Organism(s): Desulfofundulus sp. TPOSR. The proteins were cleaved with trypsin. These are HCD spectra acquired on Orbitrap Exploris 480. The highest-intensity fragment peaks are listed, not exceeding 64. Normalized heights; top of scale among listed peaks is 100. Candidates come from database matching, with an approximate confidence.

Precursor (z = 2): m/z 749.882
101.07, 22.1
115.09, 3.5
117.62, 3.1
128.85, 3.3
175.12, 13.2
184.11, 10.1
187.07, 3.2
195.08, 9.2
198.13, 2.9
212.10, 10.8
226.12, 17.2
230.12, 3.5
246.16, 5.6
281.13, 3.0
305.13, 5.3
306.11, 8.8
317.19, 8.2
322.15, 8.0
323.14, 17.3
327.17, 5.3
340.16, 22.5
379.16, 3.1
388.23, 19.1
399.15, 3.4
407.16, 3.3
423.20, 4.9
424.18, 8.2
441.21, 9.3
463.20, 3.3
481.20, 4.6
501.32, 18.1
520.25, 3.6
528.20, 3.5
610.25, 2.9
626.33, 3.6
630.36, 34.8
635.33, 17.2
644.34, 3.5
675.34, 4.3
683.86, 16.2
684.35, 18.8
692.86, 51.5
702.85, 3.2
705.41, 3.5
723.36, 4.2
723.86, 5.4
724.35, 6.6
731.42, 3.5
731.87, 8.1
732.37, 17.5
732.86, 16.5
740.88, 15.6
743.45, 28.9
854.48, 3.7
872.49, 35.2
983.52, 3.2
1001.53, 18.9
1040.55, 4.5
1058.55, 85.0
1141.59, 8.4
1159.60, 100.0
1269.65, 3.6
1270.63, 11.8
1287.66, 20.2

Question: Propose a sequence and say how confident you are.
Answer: NPQTGEEIEIAAAR
Est. probability: 0.99

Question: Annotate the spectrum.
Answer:
y1: 175.12
y2: 246.16
y3: 317.19
y4: 388.23
y5: 501.32
y6: 630.36
y7: 743.45
y8: 872.49
y9: 1001.53
y10: 1058.55
y11: 1159.60
y12: 1287.66
y12^2+: 644.34
y13^2+: 692.86
b2: 212.10
b3: 340.16
b4: 441.21
y8-H2O: 854.48
y9-H2O: 983.52
y10-H2O: 1040.55
y11-H2O: 1141.59
y12-H2O: 1269.65
y12-NH3: 1270.63
y12-H2O^2+: 635.33
y13-H2O^2+: 683.86
y13-NH3^2+: 684.35
b2-NH3: 195.08
b3-H2O: 322.15
b3-NH3: 323.14
b4-H2O: 423.20
b4-NH3: 424.18
b5-NH3: 481.20
b6-NH3: 610.25
a2: 184.11
p-H2O^2+: 740.88
int(GE): 187.07
int(PQ-CO): 198.13
int(PQ): 226.12
int(QT): 230.12
int(PQT): 327.17
imm Q: 101.07

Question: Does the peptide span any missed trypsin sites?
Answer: Missed cleavages: none.